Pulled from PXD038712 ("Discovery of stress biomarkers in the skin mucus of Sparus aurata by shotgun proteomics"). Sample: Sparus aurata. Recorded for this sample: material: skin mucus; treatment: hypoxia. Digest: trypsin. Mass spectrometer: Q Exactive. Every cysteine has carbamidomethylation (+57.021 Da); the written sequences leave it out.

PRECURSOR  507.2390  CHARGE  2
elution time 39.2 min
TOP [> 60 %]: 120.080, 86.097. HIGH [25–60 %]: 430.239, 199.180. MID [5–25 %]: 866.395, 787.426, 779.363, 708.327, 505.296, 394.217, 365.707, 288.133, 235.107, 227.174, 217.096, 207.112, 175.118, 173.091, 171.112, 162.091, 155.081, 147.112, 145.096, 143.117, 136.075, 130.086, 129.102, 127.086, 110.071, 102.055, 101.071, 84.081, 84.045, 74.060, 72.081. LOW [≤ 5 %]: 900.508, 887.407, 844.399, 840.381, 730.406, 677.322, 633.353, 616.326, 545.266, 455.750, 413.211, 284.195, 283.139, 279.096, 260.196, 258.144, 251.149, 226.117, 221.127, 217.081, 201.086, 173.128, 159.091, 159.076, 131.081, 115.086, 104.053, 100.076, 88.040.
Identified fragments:
* 175.12 = y1
* 430.24 = y4
* 545.27 = y5
* 708.33 = y6
* 779.36 = y7
* 866.40 = y8
* 235.11 = b2
* 413.21 = y4-NH3
* 217.10 = b2-H2O
* 288.13 = b3-H2O
* 207.11 = a2
* 88.04 = D immonium
* 120.08 = F immonium
* 136.08 = Y immonium
Top hit: FSAYDPSAR (99%)
Mods: none
Elemental formula: C45H64N12O15
Monoisotopic mass: 1012.4614 Da
Precursor mass error: +2.0 ppm
Backbone bonds with an ion: 6 of 8
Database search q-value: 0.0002
From protein: Calpastatin (cast, A0A671U9S1)
Protein positions: 27-35
Measured neutral mass: 1012.463 Da
Another precursor seems to contribute: LLGPQGSTIK (2+, m/z 507.30): y1 147.11, b2 227.17, y2 260.20, b3 284.20, y5 505.30, y6 633.35, y7 730.41, y8 787.43, y9 900.51